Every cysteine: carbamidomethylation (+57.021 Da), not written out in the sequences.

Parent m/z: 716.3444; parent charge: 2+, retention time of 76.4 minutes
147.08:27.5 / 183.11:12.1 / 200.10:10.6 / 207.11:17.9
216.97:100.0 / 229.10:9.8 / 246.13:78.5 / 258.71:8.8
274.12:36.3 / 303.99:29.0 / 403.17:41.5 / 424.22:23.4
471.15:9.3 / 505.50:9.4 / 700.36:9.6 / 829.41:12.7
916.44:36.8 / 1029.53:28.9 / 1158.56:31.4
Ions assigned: 424.22 (y3), 700.36 (y5), 829.41 (y6), 916.44 (y7), 1029.53 (y8), 1158.56 (y9), 274.12 (b2), 403.17 (b3), 246.13 (a2)
Hits:
1. CLELSEYLYNK [firm]
Molecular formula: C64H98N14O21S
Neutral mass: 1430.674 Da

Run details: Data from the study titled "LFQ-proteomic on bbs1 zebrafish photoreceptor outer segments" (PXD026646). The sample analysed here came from Danio rerio. Sample details: material: photoreceptor outer segments (retina); genotype: wild type sibling; time: adult, 5 months; extract: sucrose gradient enriched outer segments. Digest: trypsin. Run on Q Exactive HF, fragmented with HCD.